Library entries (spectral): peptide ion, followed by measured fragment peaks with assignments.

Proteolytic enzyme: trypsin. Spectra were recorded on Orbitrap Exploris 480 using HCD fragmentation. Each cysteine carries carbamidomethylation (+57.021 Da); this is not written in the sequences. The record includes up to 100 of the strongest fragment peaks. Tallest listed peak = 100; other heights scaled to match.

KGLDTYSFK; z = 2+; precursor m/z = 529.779
101.071 3
101.107 6 a1
102.055 9
104.052 6
110.071 15
120.081 15 immonium F
129.102 100 y1-H2O
129.115 3
130.086 13 y1-NH3
132.077 3
136.076 8 immonium Y
141.102 3
143.117 3
147.113 32 y1
155.117 5
157.133 3
169.096 4 b2-NH3
171.112 4
173.128 29
175.119 17
183.113 10
183.148 5
185.164 6
187.144 3
197.164 3
200.139 71
201.122 9
211.143 3
213.159 4
217.081 3
218.150 9
226.081 3
228.134 43
228.168 5
244.165 3
246.090 15
246.180 3
283.139 2
294.181 8 y2
312.181 7
315.204 25
318.181 6
327.203 10
359.160 3
359.686 4
381.213 6 y3
414.232 4 b4
424.158 3
425.261 13
430.225 6
434.218 4
511.329 3
512.272 4
517.295 4
520.786 4
521.264 22 precursor-NH3++
524.334 12
544.267 4 y4
550.259 3
571.320 23
572.807 9
604.326 12
618.347 7
627.350 3
635.355 4
637.330 8
645.317 9 y5
653.370 24
673.845 6
678.333 3 b6
685.833 7
694.348 35
699.416 7
714.370 4
715.361 14
717.418 9
718.375 30
732.386 19
737.382 3 a7
742.372 2
747.365 5 b7-H2O
748.354 3 b7-NH3
756.401 3
758.423 3
760.346 9 y6
765.377 8 b7
766.357 3
812.490 4
813.450 2
830.500 19
831.462 45
837.350 14
873.434 8 y7
894.430 3 b8-H2O
912.443 9 b8
929.571 8
930.449 39 y8
936.411 4
954.532 9
955.513 3
Estimated confidence: very high, 99%

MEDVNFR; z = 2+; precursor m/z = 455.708
101.071 4
102.055 4 immonium E
104.045 2
104.053 89 immonium M
110.071 7
112.087 2 immonium R-NH3
120.081 41 immonium F
129.066 3
129.102 19
130.086 5
133.061 5
136.076 9
141.103 2
147.113 9
157.096 2
158.092 2 y1-NH3
159.077 2
167.082 3
169.134 2
170.063 7
173.129 3
175.119 13 y1
182.045 2
185.093 3
187.108 3
187.144 3
188.074 24
197.129 4
198.058 3
199.072 2
201.124 2
203.085 2
207.113 3
214.118 2 int VN
215.085 2
215.139 8
227.066 2 int ED-H2O
233.095 41 a2
233.164 22
233.195 2
243.109 3
244.065 2
244.094 2
245.076 2 int ED
248.160 2
249.123 5
260.197 4
261.091 18 b2
261.160 5
275.210 2
277.118 6
305.162 4 y2-NH3
307.143 7
322.188 5 y2
329.144 2 int DVN
343.164 2
357.208 3
376.118 8 b3
391.244 2
402.180 2
402.245 3
406.204 2
419.204 4 y3-NH3
423.239 2
431.705 3
432.220 4
436.230 16 y3
447.203 3
483.787 3
488.769 2
506.278 3
507.272 2
515.337 5
519.304 2
520.294 2
535.299 31 y4
544.285 3
553.291 2
559.783 2
569.277 3
592.280 2
614.399 3
615.409 5
616.398 2
626.824 3
632.336 2
633.306 3 y5-NH3
648.348 3
649.297 20
650.325 100 y5
650.470 2
761.355 10 y6-H2O
776.410 2
779.367 78 y6
789.357 6
795.403 2
796.363 13
833.388 2
846.421 2
863.433 11
Estimated confidence: very high, 99%